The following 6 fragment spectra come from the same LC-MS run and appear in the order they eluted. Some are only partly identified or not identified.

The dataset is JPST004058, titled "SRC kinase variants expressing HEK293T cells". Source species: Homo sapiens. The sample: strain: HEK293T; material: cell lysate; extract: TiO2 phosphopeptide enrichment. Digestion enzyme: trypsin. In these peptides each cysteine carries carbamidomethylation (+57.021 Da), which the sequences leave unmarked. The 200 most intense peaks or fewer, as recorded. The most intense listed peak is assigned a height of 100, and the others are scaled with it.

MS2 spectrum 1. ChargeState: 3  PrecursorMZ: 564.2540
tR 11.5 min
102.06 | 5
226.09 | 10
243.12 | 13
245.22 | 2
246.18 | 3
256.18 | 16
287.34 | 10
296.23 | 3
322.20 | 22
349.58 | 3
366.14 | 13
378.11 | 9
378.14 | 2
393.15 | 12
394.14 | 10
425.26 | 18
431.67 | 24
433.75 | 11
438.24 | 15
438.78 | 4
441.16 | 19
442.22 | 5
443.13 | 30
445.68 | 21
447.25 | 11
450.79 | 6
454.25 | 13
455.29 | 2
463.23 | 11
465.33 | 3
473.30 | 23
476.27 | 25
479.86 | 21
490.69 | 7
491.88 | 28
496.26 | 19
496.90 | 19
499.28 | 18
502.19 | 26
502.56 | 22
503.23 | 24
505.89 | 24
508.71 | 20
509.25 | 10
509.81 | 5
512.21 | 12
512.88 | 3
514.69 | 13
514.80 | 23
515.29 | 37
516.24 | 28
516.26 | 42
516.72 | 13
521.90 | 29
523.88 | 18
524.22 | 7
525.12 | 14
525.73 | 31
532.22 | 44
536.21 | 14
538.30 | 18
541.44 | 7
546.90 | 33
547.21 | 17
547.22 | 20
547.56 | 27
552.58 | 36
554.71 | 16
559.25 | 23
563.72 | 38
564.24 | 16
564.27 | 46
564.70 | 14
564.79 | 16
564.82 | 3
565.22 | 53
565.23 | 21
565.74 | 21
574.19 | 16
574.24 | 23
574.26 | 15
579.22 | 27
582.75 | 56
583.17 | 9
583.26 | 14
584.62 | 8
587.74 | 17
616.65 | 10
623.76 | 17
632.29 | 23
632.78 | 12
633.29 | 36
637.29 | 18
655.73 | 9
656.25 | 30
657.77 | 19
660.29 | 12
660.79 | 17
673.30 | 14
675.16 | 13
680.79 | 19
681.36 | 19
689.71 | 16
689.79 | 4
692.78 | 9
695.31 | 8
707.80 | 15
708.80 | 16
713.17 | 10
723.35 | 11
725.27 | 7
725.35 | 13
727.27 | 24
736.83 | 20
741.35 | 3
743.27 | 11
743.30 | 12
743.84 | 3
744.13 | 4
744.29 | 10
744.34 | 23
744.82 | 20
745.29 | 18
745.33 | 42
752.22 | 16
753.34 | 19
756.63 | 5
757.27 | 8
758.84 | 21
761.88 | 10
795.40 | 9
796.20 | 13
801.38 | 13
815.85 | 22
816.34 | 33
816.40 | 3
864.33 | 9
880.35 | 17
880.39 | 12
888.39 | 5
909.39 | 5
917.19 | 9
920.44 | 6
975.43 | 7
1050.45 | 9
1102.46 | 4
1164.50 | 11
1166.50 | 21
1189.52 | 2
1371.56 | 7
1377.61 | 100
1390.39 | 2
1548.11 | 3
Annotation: 656.25 = y4+, 743.30 = y5+, 880.35 = y6+, 1050.45 = y8+, 525.73 = y8++, 1164.50 = y9+, 582.75 = y9++, 632.29 = y10++, 1377.61 = y11+, 753.34 = y12++, 502.56 = y12+++, 431.67 = y6-H2O++, 516.72 = y8-H2O++, 574.24 = y9-NH3++, 680.79 = y11-NH3++, 744.34 = y12-H2O++, 744.82 = y12-NH3++, 509.25 = b5-H2O+, 695.31 = b7-NH3+, 583.26 = y9++ isotope, 744.29 = y5+ isotope
Assignment: ANQNVNAVHSHY(ph)TR, near certain
Precursor mass error: +1.7 ppm
Bonds covered: 8 of 13
Protein's organism: Homo sapiens
Neutral mass: 1689.740 Da
Order not fixed by the main ion series: A1-N2, A7-V8, H11-R14

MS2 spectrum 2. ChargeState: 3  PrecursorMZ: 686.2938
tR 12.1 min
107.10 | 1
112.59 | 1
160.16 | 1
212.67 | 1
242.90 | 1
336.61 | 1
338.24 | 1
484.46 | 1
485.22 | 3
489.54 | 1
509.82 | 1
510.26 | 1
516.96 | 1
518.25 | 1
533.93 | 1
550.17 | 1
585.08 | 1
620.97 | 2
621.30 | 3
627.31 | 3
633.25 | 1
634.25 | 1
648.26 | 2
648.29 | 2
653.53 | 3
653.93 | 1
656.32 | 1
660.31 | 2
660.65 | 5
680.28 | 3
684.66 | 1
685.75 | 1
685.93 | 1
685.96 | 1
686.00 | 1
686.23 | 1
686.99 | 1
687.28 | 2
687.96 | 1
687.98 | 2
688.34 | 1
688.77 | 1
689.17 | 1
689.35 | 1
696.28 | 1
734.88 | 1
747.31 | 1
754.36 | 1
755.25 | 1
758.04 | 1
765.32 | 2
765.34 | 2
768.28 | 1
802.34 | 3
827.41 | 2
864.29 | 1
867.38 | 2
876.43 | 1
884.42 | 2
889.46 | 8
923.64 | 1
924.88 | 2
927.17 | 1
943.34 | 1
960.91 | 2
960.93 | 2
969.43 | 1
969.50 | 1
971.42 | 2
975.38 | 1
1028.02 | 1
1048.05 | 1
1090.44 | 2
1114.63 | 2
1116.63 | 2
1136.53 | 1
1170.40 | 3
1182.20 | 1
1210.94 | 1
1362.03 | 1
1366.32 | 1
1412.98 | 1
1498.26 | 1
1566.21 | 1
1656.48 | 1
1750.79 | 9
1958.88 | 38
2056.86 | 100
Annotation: 633.25 = y5+, 969.43 = y9+, 485.22 = y9++, 754.36 = y14++, 1750.79 = y17-H3PO4+, 765.32 = b8-H3PO4+, 2056.86 = precursor+
Assignment: HASSS(ph)PESPKPAPAPGS(ph)HR, long shot; HAS(ph)SSPESPKPAPAPGS(ph)HR, long shot; HASS(ph)SPESPKPAPAPGS(ph)HR, long shot
Positional isomers that this scan does not fully resolve.
Neutral mass: 2055.860 Da

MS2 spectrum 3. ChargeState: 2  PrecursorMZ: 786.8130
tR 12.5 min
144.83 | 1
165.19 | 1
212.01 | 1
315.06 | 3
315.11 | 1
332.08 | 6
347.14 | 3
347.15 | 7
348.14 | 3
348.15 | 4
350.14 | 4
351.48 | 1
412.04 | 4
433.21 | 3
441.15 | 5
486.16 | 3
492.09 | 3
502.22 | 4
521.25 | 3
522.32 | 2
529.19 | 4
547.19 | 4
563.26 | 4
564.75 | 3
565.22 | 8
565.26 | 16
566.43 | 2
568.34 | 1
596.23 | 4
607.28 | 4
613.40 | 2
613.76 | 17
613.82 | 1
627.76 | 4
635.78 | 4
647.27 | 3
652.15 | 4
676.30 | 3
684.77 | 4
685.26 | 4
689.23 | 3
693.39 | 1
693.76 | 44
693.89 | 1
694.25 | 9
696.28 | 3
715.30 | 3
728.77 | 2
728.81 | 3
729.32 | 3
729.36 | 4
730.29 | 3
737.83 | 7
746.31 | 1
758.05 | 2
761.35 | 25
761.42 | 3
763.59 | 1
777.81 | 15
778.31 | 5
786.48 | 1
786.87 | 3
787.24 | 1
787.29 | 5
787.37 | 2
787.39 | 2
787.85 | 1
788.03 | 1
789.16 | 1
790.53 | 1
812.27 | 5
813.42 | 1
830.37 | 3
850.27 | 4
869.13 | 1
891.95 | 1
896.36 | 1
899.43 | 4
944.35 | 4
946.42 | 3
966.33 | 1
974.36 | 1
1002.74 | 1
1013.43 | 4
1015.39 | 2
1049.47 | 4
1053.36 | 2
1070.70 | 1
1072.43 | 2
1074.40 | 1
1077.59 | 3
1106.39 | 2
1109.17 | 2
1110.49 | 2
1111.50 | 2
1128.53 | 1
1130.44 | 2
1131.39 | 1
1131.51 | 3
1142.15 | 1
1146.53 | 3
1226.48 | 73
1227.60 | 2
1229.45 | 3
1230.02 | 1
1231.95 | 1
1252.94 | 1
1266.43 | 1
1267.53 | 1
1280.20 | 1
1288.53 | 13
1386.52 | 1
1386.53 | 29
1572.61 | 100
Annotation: 433.21 = y5+, 607.28 = y7+, 761.35 = y9+, 1015.39 = y11+, 1072.43 = y12+, 565.22 = y13++, 1226.48 = y14+, 1386.53 = y15+, 693.76 = y15++, 347.14 = b3+, 812.27 = b8+, 966.33 = b10+, 1053.36 = b11+, 647.27 = y8-NH3+, 830.37 = y10-H3PO4+, 564.75 = y14-H3PO4++, 1288.53 = y15-H3PO4+, 685.26 = y15-NH3++, 1266.43 = b14-H2O+, 737.83 = precursor-H3PO4++, 777.81 = precursor-H2O++, 1572.61 = precursor+, 315.11 = internal-CPG, 778.31 = precursor-H2O++ isotope
Assignment: SVCPGGSS(ph)PGSSSGGGR, likely; SVCPGGS(ph)SPGSSSGGGR, long shot
Positional isomers that this scan does not fully resolve.
Protein's organism: Homo sapiens
Neutral mass: 1571.611 Da

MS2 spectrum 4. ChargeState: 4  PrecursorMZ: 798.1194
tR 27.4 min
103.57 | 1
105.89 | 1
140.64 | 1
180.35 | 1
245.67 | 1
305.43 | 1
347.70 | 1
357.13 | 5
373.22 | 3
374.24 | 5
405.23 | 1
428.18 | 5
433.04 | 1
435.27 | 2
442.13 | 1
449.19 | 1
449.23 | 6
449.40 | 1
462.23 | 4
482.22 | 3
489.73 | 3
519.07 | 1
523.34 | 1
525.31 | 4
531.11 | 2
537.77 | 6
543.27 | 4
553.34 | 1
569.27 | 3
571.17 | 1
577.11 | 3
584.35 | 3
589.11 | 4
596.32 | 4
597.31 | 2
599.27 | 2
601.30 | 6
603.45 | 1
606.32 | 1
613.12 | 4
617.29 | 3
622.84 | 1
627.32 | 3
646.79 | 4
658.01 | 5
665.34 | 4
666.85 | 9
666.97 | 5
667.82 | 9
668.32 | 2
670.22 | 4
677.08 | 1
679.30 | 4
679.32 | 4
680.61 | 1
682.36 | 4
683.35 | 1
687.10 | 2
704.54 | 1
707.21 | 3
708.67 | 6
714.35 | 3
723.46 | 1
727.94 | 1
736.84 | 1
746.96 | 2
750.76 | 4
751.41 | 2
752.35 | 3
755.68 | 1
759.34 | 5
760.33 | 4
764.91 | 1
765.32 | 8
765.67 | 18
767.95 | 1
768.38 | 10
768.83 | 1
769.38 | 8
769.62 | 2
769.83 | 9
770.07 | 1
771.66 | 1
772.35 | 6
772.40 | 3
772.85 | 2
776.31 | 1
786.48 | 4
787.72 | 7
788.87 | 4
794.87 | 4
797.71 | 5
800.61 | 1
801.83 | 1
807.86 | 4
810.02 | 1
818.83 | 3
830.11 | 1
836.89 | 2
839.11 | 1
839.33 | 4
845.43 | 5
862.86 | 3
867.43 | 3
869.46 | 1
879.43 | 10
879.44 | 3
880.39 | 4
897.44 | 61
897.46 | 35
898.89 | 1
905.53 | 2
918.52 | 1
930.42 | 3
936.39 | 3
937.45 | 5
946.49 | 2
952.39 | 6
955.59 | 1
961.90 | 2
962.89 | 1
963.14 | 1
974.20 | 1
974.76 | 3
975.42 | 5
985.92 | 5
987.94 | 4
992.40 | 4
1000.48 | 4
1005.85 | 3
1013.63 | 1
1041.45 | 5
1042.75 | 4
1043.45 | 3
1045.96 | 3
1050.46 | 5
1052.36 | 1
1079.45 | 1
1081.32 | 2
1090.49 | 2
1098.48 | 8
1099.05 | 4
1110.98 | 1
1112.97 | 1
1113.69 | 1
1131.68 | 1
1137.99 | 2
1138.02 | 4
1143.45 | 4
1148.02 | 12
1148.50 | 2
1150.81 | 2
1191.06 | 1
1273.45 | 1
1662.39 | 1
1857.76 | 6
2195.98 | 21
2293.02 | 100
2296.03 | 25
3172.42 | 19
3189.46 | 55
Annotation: 373.22 = y3+, 679.32 = y12++, 736.84 = y13++, 772.35 = y14++, 807.86 = y15++, 1857.76 = y16+, 985.92 = y17++, 2195.98 = y19+, 1098.48 = y19++, 2293.02 = y20+, 682.36 = b6+, 897.44 = b8+, 449.23 = b8++, 666.85 = b12++, 1045.96 = b18++, 627.32 = y5-NH3+, 1041.45 = y18-NH3++, 1137.99 = y20-H2O++, 752.35 = b7-NH3+, 879.43 = b8-H2O+, 601.30 = b11-H2O++, 3189.46 = precursor+, 772.85 = y14++ isotope
Assignment: IRGPEESQPPQLY(ph)AADEEEAPGTRDPTR, very likely
Precursor mass error: +2.3 ppm
Bonds covered: 11 of 27
Protein's organism: Homo sapiens
Neutral mass: 3188.448 Da
Order not fixed by the main ion series: I1-E6, S7-Q8, P10-Q11, E19-D25, P26-R28

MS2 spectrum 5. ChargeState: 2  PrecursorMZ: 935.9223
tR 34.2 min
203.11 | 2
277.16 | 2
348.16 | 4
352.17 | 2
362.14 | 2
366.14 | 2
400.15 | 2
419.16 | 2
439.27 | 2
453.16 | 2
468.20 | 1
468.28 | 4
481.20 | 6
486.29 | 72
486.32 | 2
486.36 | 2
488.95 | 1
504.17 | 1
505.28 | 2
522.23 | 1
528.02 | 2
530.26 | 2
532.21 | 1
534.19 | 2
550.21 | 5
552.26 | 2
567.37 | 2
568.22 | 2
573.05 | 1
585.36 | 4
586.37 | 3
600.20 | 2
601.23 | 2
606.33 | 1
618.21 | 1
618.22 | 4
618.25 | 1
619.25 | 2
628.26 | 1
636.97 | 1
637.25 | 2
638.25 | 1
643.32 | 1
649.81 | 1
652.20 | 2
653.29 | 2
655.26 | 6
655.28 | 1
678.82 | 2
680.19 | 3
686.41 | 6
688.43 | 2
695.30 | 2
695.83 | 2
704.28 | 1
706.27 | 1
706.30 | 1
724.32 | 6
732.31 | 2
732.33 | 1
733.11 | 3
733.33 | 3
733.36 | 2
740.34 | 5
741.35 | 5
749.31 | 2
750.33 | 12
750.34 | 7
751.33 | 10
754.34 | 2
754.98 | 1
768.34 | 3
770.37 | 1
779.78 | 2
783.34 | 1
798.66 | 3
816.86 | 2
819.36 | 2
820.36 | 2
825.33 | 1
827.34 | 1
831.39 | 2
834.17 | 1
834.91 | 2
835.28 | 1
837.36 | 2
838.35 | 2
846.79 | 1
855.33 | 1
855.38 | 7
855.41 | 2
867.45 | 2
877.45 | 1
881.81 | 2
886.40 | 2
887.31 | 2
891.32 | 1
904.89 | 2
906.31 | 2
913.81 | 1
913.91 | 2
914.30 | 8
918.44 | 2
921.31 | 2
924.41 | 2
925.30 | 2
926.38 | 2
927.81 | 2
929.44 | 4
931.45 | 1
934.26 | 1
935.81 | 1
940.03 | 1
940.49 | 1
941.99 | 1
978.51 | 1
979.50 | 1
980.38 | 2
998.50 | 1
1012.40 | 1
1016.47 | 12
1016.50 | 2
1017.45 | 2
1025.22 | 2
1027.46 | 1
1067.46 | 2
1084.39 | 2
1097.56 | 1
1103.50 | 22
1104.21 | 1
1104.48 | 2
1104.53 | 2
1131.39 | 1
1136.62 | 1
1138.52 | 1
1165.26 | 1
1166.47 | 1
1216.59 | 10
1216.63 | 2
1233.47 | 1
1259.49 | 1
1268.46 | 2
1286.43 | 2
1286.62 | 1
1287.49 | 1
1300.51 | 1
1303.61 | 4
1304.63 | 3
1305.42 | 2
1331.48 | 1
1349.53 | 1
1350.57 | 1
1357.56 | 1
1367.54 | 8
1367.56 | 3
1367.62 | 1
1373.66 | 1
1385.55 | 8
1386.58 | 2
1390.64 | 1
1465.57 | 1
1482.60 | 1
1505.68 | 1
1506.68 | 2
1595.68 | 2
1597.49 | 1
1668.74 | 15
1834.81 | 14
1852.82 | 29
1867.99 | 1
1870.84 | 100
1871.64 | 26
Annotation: 486.29 = y4+, 585.36 = y5+, 686.41 = y6+, 929.44 = y7+, 1016.47 = y8+, 1103.50 = y9+, 552.26 = y9++, 1216.59 = y10+, 1303.61 = y11+, 1390.64 = y12+, 695.83 = y12++, 1505.68 = y13+, 1668.74 = y14+, 481.20 = b4+, 568.22 = b5+, 655.26 = b6+, 768.34 = b7+, 855.38 = b8+, 1385.55 = b12+, 1482.60 = b13+, 1595.68 = b14+, 468.28 = y4-H2O+, 348.16 = b3-H2O+, 550.21 = b5-H2O+, 637.25 = b6-H2O+, 750.33 = b7-H2O+, 837.36 = b8-H2O+, 1268.46 = b11-H2O+, 1367.54 = b12-H2O+, 740.34 = a7+, 1357.56 = a12+, 1870.84 = precursor+, 453.16 = internal-YDSS, 586.37 = y5+ isotope, 638.25 = b6-H2O+ isotope, 741.35 = a7+ isotope, 751.33 = b7-H2O+ isotope, 1506.68 = y13+ isotope
Assignment: TTYDSSLSSY(ph)TVPLEK, near certain
Precursor mass error: +0.8 ppm
Bonds covered: 13 of 15
Protein's organism: Homo sapiens
Neutral mass: 1869.830 Da
Order not fixed by the main ion series: E15-K16

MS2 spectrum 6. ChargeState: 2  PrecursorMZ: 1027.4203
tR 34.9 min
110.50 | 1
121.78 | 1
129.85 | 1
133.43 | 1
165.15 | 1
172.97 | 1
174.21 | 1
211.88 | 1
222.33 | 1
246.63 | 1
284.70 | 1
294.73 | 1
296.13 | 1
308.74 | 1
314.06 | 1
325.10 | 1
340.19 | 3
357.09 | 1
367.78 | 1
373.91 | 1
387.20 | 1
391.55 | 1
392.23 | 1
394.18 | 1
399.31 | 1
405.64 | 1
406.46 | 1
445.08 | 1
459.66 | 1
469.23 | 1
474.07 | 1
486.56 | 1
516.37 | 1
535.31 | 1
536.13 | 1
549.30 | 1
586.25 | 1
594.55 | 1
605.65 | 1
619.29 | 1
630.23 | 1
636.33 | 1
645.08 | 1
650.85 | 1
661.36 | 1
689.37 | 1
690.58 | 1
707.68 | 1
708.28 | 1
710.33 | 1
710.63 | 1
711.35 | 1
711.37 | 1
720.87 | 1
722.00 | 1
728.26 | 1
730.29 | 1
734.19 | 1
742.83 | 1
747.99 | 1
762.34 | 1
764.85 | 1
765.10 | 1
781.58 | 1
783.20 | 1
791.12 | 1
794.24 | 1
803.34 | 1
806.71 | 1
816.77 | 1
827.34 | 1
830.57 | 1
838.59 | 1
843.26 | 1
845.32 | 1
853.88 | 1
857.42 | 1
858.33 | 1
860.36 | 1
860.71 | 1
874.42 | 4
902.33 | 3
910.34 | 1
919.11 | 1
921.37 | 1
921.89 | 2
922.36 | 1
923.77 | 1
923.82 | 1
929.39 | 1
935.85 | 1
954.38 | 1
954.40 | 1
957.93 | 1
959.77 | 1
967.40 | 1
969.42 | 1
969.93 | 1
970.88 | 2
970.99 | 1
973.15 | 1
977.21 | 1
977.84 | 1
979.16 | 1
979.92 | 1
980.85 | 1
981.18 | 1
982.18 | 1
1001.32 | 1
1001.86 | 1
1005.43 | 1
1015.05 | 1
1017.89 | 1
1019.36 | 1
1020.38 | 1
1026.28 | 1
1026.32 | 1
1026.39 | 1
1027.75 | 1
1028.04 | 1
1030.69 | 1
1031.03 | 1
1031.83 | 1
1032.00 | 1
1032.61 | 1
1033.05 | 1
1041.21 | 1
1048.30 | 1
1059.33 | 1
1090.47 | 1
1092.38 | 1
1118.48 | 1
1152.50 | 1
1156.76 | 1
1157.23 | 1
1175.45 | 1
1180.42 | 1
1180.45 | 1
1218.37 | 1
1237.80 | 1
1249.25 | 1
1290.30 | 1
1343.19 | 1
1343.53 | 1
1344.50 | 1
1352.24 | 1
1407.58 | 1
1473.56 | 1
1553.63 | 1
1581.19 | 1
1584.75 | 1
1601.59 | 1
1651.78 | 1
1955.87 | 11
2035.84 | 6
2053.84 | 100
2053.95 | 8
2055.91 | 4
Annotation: 630.23 = y5+, 845.32 = y7+, 902.33 = y8+, 1180.42 = y10+, 1601.59 = y13+, 922.36 = y15++, 970.88 = y16++, 340.19 = b3+, 711.37 = b6+, 874.42 = b7+, 1152.50 = b9+, 728.26 = y12-NH3++, 921.89 = y16-H3PO4++, 1407.58 = b12-NH3+, 2053.84 = precursor+
Assignment: LPEIEEYYDGNTSSNS(ph)R, long shot; LPEIEEYYDGNTS(ph)SNSR, long shot; LPEIEEYYDGNTSS(ph)NSR, long shot
Positional isomers that this scan does not fully resolve.
Protein's organism: Homo sapiens
Neutral mass: 2052.826 Da